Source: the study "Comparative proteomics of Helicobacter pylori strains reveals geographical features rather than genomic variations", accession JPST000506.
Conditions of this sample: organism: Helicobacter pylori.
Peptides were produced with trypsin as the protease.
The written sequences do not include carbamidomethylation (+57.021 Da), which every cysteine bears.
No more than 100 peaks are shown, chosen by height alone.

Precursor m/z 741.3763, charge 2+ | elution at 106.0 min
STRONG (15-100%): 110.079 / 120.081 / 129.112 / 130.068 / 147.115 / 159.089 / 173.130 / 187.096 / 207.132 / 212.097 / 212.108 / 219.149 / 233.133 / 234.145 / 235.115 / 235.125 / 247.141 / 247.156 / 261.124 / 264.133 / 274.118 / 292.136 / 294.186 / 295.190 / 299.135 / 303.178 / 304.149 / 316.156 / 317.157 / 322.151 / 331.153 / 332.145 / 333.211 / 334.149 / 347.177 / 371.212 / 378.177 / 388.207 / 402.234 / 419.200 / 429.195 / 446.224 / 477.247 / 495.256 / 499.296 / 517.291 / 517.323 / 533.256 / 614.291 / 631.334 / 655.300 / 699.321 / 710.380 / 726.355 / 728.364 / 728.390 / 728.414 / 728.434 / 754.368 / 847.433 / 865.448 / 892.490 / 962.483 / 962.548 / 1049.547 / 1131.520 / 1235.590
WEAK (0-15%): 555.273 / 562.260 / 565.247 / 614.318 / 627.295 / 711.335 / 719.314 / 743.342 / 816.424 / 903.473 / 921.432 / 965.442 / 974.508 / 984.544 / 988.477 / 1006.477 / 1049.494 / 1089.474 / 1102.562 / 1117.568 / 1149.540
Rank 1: VFWSPHPNPSVSK (confident)
Formula: C70H100N18O18
Share of listed intensity explained: 38%
Residues the ladder does not order: V1-F2, P9-S10
Peaks accounted for: 120.08: immonium F | 147.12: y_1 | 159.09: immonium W | 219.15: a_2 | 234.15: y_2 | 247.14: b_2 | 299.14: internal NPS | 322.15: internal SPH | 333.21: y_3 | 402.23: y_4-H2O | 419.20: internal SPHP | 495.26: internal PNPSV | 499.30: y_5-H2O | 517.29: y_5 | 614.32: y_6-NH3 | 631.33: y_6 | 710.38: y_7-H2O | 728.39: y_7 | 754.37: b_6 | 847.43: y_8-H2O | 865.45: y_8 | 962.48: y_9 | 965.44: b_8 | 1049.55: y_10 | 1131.52: b_10-H2O | 1149.54: b_10 | 1235.59: y_11